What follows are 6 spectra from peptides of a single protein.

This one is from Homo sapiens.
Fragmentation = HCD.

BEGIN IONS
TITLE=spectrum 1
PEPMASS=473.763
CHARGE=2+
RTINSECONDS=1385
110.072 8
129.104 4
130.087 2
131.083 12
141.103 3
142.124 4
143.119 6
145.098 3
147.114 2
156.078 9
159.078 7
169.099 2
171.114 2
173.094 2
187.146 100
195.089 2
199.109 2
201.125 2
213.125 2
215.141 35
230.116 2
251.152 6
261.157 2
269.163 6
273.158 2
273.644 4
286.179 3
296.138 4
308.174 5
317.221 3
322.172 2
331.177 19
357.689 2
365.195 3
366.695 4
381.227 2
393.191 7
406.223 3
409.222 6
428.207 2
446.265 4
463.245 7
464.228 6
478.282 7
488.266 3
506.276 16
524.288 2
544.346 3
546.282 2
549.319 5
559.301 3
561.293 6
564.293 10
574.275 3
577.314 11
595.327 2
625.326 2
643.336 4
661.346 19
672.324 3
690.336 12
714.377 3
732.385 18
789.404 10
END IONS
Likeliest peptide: TIAPTGHLH
Match confidence: 99%
Explained peaks: 110.072 Imm-H, 131.083 int TG-CO, 141.103 int AP-CO, 156.078 y1, 159.078 int TG, 169.099 int AP, 171.114 int PT-CO, 187.146 a2, 195.089 int GH, 199.109 int PT, 215.141 b2, 251.152 y2-H2O, 269.163 y2, 273.644 y5-H2O++, 286.179 b3, 296.138 int TGH, 308.174 int GHL, 322.172 y6-H2O++, 331.177 y6++, 357.689 y7-H2O++, 366.695 y7++, 393.191 int PTGH, 406.223 y3, 409.222 int TGHL, 463.245 y4, 506.276 int PTGHL, 546.282 y5-H2O, 564.293 y5, 643.336 y6-H2O, 661.346 y6, 714.377 y7-H2O, 732.385 y7

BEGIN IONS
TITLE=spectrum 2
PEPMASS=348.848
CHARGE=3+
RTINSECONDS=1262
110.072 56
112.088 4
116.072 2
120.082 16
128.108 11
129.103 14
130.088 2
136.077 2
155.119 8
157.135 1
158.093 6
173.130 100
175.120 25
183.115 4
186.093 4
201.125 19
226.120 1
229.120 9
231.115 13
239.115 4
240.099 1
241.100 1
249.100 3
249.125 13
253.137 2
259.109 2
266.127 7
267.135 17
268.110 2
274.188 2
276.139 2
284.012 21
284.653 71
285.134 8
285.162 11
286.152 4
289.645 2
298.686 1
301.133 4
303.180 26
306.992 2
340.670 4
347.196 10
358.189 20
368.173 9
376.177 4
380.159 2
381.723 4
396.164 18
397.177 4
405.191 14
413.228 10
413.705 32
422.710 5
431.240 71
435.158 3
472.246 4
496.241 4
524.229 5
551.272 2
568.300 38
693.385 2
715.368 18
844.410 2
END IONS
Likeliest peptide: TVEFHQQR
Match confidence: 99%
Explained peaks: 110.072 Imm-H, 112.088 Imm-R-NH3, 120.082 Imm-F, 158.093 y1-NH3, 173.130 a2, 175.120 y1, 183.115 b2-H2O, 201.125 b2, 229.120 int VE, 266.127 int HQ, 276.139 y4-NH3++, 284.653 y4++, 285.134 int FH, 286.152 y2-NH3, 303.180 y2, 358.189 y5++, 413.228 y3-H2O, 413.705 y6-H2O++, 422.710 y6++, 431.240 y3, 472.246 y7++, 551.272 y4-NH3, 568.300 y4, 715.368 y5, 844.410 y6

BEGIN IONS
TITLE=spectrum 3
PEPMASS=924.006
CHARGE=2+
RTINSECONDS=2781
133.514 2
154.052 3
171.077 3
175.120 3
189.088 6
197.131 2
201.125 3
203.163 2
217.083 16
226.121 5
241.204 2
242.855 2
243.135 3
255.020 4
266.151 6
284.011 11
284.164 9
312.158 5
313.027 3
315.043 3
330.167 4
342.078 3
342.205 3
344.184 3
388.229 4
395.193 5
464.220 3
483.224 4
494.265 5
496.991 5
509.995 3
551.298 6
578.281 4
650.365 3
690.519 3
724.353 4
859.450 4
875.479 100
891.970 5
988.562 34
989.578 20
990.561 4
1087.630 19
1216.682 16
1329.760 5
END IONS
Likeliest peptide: SELSTLEVLPQVYNVR
Match confidence: 99%
Explained peaks: 175.120 y1, 189.088 a2, 201.125 int LS, 217.083 b2, 226.121 int PQ, 243.135 int EL, 312.158 b3-H2O, 330.167 b3, 342.205 int LEV, 344.184 int TLE, 388.229 y3, 551.298 y4, 650.365 y5, 859.450 b8, 875.479 y7, 988.562 y8, 1087.630 y9, 1216.682 y10, 1329.760 y11

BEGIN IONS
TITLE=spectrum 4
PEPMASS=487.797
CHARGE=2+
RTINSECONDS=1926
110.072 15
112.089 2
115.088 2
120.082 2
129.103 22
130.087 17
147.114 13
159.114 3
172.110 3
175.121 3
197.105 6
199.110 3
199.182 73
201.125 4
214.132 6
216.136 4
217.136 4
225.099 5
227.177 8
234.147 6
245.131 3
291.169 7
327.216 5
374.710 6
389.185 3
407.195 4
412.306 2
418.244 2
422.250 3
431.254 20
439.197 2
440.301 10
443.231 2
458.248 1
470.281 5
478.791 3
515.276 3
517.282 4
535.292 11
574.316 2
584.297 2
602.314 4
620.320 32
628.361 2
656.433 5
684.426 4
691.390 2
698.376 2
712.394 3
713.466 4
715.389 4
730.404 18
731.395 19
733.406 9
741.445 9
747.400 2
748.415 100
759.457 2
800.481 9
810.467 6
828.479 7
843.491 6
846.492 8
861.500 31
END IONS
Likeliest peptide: LIGRPFGSK
Match confidence: 99%
Explained peaks: 112.089 Imm-R-NH3, 120.082 Imm-F, 129.103 y1-H2O, 130.087 y1-NH3, 147.114 y1, 199.182 a2, 214.132 int GR, 216.136 y2-H2O, 217.136 int PF-CO, 227.177 b2, 234.147 y2, 245.131 int PF, 291.169 y3, 327.216 int IGR, 374.710 y7++, 389.185 int PFGS, 412.306 a4, 422.250 y8-H2O++, 431.254 y8++, 440.301 b4, 478.791 prec-H2O++, 517.282 y5-H2O, 535.292 y5, 656.433 a6, 684.426 b6, 691.390 y6, 730.404 y7-H2O, 731.395 y7-NH3, 741.445 b7, 748.415 y7, 800.481 a8, 810.467 b8-H2O, 828.479 b8, 843.491 y8-H2O, 861.500 y8

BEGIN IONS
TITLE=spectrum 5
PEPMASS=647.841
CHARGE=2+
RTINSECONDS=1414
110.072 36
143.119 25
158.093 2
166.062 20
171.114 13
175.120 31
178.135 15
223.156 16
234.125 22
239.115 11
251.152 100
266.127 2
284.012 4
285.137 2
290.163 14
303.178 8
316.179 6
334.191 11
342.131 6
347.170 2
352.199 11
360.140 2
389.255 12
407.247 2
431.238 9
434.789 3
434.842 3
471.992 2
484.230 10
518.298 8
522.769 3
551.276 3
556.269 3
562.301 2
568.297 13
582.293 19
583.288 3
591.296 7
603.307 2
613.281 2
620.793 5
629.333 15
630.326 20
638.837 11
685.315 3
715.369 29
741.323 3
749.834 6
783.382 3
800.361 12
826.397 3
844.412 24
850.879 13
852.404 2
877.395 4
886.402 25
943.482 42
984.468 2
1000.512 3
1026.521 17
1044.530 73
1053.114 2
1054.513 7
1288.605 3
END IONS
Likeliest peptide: LHTVEFHQQR
Match confidence: 99%
Explained peaks: 110.072 Imm-H, 158.093 y1-NH3, 175.120 y1, 223.156 a2, 239.115 int HT, 251.152 b2, 266.127 int HQ, 285.137 int FH, 303.178 y2, 334.191 b3-H2O, 352.199 b3, 431.238 y3, 522.769 y8++, 551.276 y4-NH3, 562.301 b5-H2O, 568.297 y4, 582.293 y9-H2O++, 591.296 y9++, 638.837 prec-H2O++, 715.369 y5, 826.397 y6-H2O, 844.412 y6, 943.482 y7, 1026.521 y8-H2O, 1044.530 y8

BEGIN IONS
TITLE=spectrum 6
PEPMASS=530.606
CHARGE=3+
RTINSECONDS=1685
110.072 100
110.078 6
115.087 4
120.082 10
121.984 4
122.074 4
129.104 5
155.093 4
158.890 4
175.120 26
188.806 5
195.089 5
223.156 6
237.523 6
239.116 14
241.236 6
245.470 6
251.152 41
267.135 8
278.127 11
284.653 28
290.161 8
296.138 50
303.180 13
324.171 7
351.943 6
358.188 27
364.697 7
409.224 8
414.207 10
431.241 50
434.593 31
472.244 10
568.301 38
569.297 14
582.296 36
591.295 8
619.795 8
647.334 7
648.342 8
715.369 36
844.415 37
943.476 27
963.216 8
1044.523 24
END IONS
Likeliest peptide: TGHLHTVEFHQQR
Match confidence: 99%
Explained peaks: 110.072 Imm-H, 120.082 Imm-F, 175.120 y1, 195.089 int GH, 223.156 int HL-CO, 239.116 int HT, 251.152 int HL, 278.127 b3-H2O, 284.653 y4++, 296.138 b3, 303.180 y2, 324.171 b6++, 358.188 y5++, 364.697 b7-H2O++, 409.224 b4, 414.207 y3-NH3, 431.241 y3, 472.244 y7++, 568.301 y4, 582.296 y9-H2O++, 591.295 y9++, 647.334 b6, 715.369 y5, 844.415 y6, 943.476 y7, 1044.523 y8

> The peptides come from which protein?
tRNA (adenine(58)-N(1))-methyltransferase catalytic subunit TRMT61A (TRMT61A, Q96FX7).

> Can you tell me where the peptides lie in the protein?
LIGRPFGSK (49-57), TIAPTGHLH (124-132), TGHLHTVEFHQQR (128-140), LHTVEFHQQR (131-140), TVEFHQQR (133-140), SELSTLEVLPQVYNVR (226-241).

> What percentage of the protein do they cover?
15% of the protein: 42 of 289 residues.